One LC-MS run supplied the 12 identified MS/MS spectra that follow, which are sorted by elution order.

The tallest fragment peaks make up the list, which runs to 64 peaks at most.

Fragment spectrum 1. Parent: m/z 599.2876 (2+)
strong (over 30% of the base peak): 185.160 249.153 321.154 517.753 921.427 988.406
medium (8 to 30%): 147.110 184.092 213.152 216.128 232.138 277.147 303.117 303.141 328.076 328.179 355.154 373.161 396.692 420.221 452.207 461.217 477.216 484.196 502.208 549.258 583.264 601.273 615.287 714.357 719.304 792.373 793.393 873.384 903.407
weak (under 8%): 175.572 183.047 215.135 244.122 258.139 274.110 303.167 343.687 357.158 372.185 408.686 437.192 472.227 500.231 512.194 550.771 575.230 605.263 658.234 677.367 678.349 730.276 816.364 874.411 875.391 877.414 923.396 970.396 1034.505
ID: YIEDKEVC[+71.0371]K (highly likely, 90%)
Ion assignments:
y1	147.11
internal DK-28	216.13
internal DK	244.12
a2	249.15
internal KE	258.14
b2	277.15
y2-18	303.14
y2	321.15
internal EDK-18	355.15
internal EDK	373.16
y6^2	396.69
y3	420.22
y7-18^2	452.21
y7^2	461.22
internal DKEV	472.23
internal EDKE	502.21
y8^2	517.75
y4	549.26
y5	677.37
y6	792.37
b7	877.41
y7-18	903.41
y7	921.43
y8	1034.51

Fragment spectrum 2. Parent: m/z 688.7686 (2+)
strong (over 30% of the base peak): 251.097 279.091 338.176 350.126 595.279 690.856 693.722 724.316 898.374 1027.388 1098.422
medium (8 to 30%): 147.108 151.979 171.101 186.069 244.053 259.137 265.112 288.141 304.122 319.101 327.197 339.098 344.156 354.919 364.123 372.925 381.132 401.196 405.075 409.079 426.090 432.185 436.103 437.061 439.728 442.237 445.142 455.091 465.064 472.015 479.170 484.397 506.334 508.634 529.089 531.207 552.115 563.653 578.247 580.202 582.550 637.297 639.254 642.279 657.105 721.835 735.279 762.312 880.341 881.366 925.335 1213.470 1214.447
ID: YDAEC[+71.0371]EQEYR (highly likely, 90%)
Ion assignments:
a2	251.10
b2	279.09
y2	338.18
b3	350.13
b4	479.17
y4-17	578.25
y4	595.28
y5	724.32
y6-18	880.34
y6-17	881.37
y6	898.37
y7	1027.39
y8	1098.42
y9	1213.47

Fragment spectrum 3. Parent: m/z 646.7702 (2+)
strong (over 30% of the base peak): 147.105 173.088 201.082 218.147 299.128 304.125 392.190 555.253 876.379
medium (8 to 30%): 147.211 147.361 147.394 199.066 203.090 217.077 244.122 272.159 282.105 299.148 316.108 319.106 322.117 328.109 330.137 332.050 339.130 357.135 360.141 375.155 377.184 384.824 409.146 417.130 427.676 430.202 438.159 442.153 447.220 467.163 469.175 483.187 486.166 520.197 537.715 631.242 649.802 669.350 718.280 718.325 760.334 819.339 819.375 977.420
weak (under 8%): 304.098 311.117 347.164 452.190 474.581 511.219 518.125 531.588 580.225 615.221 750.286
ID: AEDTGTYYC[+71.0371]AK (highly likely, 90%)
Ion assignments:
y1	147.11
a2	173.09
internal DT-18	199.07
b2	201.08
internal DT	217.08
y2	218.15
b3	316.11
y3-17	375.16
y3	392.19
internal YC[+71.0371]A	409.15
y9-18^2	537.72
y4	555.25
y5	718.33
y6	819.38
y7	876.38
y8	977.42

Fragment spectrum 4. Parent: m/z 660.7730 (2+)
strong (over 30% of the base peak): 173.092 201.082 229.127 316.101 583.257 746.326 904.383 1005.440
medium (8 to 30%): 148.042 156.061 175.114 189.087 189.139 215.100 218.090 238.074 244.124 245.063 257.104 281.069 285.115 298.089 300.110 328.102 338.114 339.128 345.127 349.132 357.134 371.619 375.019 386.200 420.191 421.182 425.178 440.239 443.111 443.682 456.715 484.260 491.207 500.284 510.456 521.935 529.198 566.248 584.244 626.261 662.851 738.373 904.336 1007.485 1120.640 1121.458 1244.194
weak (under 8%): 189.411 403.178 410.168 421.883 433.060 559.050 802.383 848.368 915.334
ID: AEDTGTYYC[+71.0371]AR (highly likely, 90%)
Ion assignments:
a2	173.09
y1	175.11
b2	201.08
y2-17	229.13
b3-18	298.09
b3	316.10
internal YC[+71.0371]	338.11
y3-17	403.18
y3	420.19
y7-18^2	443.68
y4-17	566.25
y4	583.26
y5	746.33
y7	904.38
y8	1005.44

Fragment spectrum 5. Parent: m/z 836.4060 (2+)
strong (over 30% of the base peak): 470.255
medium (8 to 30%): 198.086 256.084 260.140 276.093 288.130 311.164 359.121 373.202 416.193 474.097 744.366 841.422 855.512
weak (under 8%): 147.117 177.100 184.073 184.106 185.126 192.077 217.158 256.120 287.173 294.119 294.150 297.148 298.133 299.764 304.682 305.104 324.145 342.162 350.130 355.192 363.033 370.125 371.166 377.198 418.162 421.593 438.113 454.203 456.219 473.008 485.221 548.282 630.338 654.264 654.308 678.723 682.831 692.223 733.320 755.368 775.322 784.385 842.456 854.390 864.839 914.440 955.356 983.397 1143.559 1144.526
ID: LC[+71.0371]QLC[+71.0371]QGSGGIPPEK (highly likely, 90%)
Ion assignments:
y1	147.12
a2	260.14
b2	288.13
internal PPE	324.15
y3-18	355.19
y3	373.20
b3	416.19
y4	470.26
y8	784.39
y9	841.42
y11	1143.56

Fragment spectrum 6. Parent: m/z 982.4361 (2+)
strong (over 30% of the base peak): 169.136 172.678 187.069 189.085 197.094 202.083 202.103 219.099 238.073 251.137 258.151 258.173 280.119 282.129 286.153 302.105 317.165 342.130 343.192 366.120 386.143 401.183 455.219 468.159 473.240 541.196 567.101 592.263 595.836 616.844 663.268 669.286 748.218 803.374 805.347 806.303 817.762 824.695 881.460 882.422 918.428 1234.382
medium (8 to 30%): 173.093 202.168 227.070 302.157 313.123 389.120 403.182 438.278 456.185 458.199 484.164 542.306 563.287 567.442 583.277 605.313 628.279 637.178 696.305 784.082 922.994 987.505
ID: VWDTVENSDIGC[+71.0371]TPGSGR (highly likely, 90%)
Ion assignments:
a2	258.15
b2	286.15
b3	401.18
y5-18	455.22
y5	473.24
b5-18	583.28
y8	805.35
y9	918.43

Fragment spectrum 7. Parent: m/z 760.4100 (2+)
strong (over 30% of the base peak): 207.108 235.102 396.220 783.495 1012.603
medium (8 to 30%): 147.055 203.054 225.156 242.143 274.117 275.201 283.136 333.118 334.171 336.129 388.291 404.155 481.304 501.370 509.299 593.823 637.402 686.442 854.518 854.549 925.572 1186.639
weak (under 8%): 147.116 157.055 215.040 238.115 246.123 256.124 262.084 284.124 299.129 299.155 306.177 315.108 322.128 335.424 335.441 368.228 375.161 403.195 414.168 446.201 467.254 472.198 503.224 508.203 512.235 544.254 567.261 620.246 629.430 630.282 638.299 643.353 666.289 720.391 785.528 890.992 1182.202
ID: SFVC[+71.0371]SAAPGGALLKK (highly likely, 90%)
Ion assignments:
y1	147.12
a2	207.11
b2	235.10
internal GAL	242.14
internal VC[+71.0371]-28	246.12
internal C[+71.0371]S	262.08
internal VC[+71.0371]	274.12
y2	275.20
internal APGG	283.14
a3	306.18
internal C[+71.0371]SA-18	315.11
internal C[+71.0371]SA	333.12
b3	334.17
y3	388.29
internal PGGAL	396.22
internal C[+71.0371]SAA	404.16
y4	501.37
b4	508.20
internal PGGALL	509.30
y12^2	593.82
y6	629.43
y13^2	643.35
b6	666.29
y7	686.44
y8	783.50
y9	854.55
y10	925.57
y11	1012.60
y12	1186.64

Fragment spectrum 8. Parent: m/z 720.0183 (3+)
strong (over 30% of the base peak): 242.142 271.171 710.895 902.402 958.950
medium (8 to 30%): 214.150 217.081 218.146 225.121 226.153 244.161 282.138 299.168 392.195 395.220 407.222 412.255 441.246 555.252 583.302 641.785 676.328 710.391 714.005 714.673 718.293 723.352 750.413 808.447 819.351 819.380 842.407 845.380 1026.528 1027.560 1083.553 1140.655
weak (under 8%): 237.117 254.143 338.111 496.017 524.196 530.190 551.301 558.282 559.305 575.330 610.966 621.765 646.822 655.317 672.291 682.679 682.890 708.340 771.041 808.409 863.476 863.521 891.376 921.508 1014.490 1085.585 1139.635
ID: LQLNNLRAEDTATYYC[+71.0371]AK (highly likely, 90%)
Ion assignments:
a2	214.15
y2	218.15
b2-17	225.12
b2	242.14
y3	392.20
y4	555.25
b5	583.30
parent-18^3	714.01
y5	718.29
y6	819.35
y14^2	845.38
y15^2	902.40
y16^2	958.95

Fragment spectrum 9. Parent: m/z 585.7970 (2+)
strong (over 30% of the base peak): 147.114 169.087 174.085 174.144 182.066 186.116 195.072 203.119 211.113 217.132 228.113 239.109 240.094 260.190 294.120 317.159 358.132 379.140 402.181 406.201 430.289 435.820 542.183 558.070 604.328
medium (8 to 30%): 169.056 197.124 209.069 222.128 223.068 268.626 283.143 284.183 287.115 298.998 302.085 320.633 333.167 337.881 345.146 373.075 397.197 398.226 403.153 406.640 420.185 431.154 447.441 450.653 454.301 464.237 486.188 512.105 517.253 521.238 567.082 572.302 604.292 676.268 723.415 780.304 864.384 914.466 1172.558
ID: QQYFC[+71.0371]GILK (highly likely, 90%)
Ion assignments:
y1	147.11
b2-18	239.11
b2-17	240.09
y2	260.19
internal C[+71.0371]GI	345.15
internal FC[+71.0371]G	379.14
b3-18	402.18
b3-17	403.15
b3	420.19
y4	430.29
y5	604.33
b6-18	780.30
y7	914.47

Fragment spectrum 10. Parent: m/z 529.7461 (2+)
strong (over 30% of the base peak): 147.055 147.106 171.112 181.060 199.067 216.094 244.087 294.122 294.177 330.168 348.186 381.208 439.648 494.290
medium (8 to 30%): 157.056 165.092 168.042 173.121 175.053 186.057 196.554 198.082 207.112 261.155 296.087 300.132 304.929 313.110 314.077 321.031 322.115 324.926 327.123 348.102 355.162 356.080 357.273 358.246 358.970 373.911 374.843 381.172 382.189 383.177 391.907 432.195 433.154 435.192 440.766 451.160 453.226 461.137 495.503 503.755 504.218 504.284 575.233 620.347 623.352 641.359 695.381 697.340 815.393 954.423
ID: NEC[+71.0371]FLSFK (highly likely, 90%)
Ion assignments:
a2	216.09
b2	244.09
y2	294.18
internal FLS	348.19
y3	381.21
internal EC[+71.0371]F-18	433.15
internal EC[+71.0371]F	451.16
y4	494.29
y5-18	623.35
y5	641.36
y6	815.39

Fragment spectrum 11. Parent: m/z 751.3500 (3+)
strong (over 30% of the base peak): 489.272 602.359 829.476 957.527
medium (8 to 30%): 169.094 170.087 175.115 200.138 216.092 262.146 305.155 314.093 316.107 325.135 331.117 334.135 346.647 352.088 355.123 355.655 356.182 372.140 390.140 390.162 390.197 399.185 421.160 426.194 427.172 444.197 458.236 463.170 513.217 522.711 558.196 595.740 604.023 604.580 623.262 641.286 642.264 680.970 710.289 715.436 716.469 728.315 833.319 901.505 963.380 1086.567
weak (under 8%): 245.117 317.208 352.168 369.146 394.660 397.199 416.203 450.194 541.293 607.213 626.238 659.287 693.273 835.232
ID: QSDINTC[+71.0371]FGEEGANLIVQSR (highly likely, 90%)
Ion assignments:
y1	175.12
b2	216.09
y2-17	245.12
y2	262.15
b3-17	314.09
internal GEE	316.11
b3	331.12
internal FGE	334.14
internal GANL	356.18
internal EGAN	372.14
internal NTC[+71.0371]	390.14
y3	390.20
a4	416.20
b4-18	426.19
b4-17	427.17
b4	444.20
internal FGEE	463.17
y4	489.27
y5	602.36
b6-18	641.29
b6-17	642.26
b6	659.29
y6	715.44
y7	829.48
b7	833.32
y9	957.53
b8-17	963.38
y10	1086.57

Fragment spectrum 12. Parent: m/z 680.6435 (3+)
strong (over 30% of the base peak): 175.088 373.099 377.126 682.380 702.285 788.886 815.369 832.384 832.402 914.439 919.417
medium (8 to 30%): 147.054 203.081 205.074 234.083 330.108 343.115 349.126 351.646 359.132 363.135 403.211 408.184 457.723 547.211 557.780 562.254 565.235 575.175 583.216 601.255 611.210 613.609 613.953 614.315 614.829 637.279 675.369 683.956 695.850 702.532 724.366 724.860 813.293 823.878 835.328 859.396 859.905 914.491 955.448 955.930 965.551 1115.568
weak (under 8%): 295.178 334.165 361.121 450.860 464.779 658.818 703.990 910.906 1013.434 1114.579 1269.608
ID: MAC[+71.0371]SEGYLSIVIHDTC[+71.0371]R (highly likely, 90%)
Ion assignments:
y2^2	175.09
b2	203.08
a3	349.13
y5^2	351.65
b3	377.13
y6^2	408.18
y7^2	457.72
y4-18	547.21
y9^2	557.78
y4	565.24
b5-18	575.18
y10^2	614.32
y11^2	695.85
y5	702.29
y12^2	724.37
y12^2 isotope	724.86
y13^2	788.89
b7	813.29
y6	815.37
y14-17^2	823.88
y14^2	832.40
y15-17^2	910.91
y7	914.44
y15^2	919.42
y9	1114.58

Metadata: The sample under study is from Gallus gallus. Laying hens under chronic cyclic heat stress were raised at low or high stocking density and fed diets with 0, 74 or 148 g/kg germinated paddy rice in a 2 × 3 factorial design. Serum was sampled at 0, 7 and 14 weeks and analysed by shotgun proteomics to find proteins responding to density and diet. Conditions of this sample: strain: Hy-line Brown; material: serum; heat stress: chronic cyclic 27-35 °C; method: nanoLC-MS/MS Q-TOF positive mode. Digestion was done with trypsin.